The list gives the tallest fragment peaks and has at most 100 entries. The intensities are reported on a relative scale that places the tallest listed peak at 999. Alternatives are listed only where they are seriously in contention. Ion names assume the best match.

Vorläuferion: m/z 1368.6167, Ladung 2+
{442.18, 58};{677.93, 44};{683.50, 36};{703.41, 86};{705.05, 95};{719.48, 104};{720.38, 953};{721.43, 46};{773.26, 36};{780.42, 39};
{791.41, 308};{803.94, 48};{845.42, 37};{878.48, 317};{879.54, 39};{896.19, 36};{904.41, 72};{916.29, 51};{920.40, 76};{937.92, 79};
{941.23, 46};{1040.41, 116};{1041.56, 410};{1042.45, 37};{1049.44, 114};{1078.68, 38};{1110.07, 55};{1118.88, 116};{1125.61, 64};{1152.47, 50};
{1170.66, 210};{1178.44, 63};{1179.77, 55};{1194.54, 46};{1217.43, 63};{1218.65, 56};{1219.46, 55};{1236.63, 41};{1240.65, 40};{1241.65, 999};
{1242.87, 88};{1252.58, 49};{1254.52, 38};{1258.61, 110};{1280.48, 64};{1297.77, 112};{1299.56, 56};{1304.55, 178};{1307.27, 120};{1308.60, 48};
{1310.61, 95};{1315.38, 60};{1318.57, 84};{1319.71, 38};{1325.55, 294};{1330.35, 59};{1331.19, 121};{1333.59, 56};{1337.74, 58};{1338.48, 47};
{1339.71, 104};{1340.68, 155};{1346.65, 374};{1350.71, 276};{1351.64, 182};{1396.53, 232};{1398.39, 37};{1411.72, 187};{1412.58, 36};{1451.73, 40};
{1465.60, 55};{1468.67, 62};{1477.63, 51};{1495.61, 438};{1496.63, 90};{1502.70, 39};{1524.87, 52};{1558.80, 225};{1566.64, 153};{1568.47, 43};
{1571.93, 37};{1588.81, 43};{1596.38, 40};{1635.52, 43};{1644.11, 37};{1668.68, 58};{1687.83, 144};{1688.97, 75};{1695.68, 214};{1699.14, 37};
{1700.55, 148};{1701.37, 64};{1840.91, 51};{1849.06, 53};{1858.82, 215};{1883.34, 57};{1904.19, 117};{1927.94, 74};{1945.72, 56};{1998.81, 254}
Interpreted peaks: 720.38 = y4+, 791.41 = y5+ +A, 878.48 = y6+ +S, 1041.56 = y7+ +Y, 1170.66 = y8+ +E, 1241.65 = y9+ +A, 1340.68 = y10+ +V, 1411.72 = y11+ +A, 1558.80 = y12+ +F, 1687.83 = y13+ +E, 1049.44 = b8+, 1178.44 = b9+ +E, 1325.55 = b10+ +F, 1396.53 = b11+ +A, 1495.61 = b12+ +V, 1566.64 = b13+ +A, 1695.68 = b14+ +E, 1858.82 = b15+ +Y, 1945.72 = b16+ +S, 703.41 = y4-NH3+, 1152.47 = y8-H2O+, 916.29 = b7-H2O+, 1477.63 = b12-H2O+, 1840.91 = b15-H2O+, 1927.94 = b16-H2O+, 1998.81 = b17-H2O+, 721.43 = y4+ 13C, 879.54 = y6+ 13C, 1042.45 = y7+ 13C, 1412.58 = y11+ 13C, 1496.63 = b12+ 13C, 1688.97 = y13+ 13C
Plausible peptides:
- VYDYYETDEFAVAEYSAPC[+57.0215]SK[+229.1629], probability 99%
Modified residues: carbamidomethylation on C19 and a TMT 6/10/11-plex tag on K21
Monoisotopic mass: 2735.2152 Da
Mass error: +1.3 ppm
Explained intensity: 57%
Bonds covered: 10 of 20
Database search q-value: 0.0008

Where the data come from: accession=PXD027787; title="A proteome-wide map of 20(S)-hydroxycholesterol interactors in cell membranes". The sample was sourced from Mus musculus. The digesting enzyme was trypsin. MS2 fragmentation method: CID. Fragment masses are of low resolution, good to about 0.5 m/z.